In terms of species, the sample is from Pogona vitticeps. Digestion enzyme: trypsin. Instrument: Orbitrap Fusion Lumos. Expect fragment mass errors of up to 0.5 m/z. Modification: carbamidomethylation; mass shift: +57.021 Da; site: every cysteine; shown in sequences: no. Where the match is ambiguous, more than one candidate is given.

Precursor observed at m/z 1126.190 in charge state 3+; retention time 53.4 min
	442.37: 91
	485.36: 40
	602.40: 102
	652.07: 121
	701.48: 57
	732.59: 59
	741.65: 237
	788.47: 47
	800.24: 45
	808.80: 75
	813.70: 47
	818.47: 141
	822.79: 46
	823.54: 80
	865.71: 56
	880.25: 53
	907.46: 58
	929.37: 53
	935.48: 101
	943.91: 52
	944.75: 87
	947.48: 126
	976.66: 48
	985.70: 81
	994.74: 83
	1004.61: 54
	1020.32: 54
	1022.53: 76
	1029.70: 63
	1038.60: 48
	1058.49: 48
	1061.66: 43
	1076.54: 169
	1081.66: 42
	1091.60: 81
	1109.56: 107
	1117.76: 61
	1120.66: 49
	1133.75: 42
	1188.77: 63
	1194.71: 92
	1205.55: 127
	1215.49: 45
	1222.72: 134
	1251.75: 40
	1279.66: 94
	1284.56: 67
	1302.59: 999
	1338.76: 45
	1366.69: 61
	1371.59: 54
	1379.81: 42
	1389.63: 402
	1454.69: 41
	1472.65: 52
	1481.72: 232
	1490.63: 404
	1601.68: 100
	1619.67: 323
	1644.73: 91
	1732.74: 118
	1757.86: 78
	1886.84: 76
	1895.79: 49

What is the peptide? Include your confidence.
RKISSESFSSLGSDYLETSPEEESECPVAR (0.99)

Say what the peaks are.
1302.59 (y11) | 1490.63 (y13) | 1389.63 (y12) | 1619.67 (y14) | 741.65 (b14 2+) | 1481.72 (b14) | 1076.54 (y9) | 818.47 (y7) | 1222.72 (b11) | 1205.55 (y10) | 947.48 (y8) | 652.07 (y11 2+) | 1732.74 (y15) | 1109.56 (b10) | 602.40 (y5) | 935.48 (b8) | 1601.68 (y14-H2O or b29 2+) | 1279.66 (b12) | 1194.71 (a11) | 1644.73 (b15) | 442.37 (y4) | 994.74 (b18 2+) | 985.70 (b18-H2O 2+) | 1091.60 (b10-H2O) | 1757.86 (b16) | 1022.53 (b9) | 1886.84 (b17) | 1284.56 (y11-H2O) | 1366.69 (b13) | 701.48 (b6) | 1371.59 (y12-H2O) | 1004.61 (b9-H2O) | 929.37 (y8-H2O) | 1472.65 (y13-H2O) | 943.91 (b17 2+) | 1895.79 (y16) | 1058.49 (y9-H2O) | 788.47 (b7) | 1081.66 (a10) | 1251.75 (a12) | 485.36 (b4)

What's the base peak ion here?
The ion y11 gives the peak at m/z 1302.59; it corresponds to the last 11 residues (PEEESECPVAR), charge 1+.

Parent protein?
guanylate cyclase (GUCY1A2, A0ABM5FWG8), residues 4 to 33.

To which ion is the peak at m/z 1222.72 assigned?
You are looking at b11 at m/z 1222.72, which corresponds to the first 11 residues (RKISSESFSSL), charge 1+.

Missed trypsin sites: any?
The enzyme failed to cut after R1 and K2, giving a count of 2.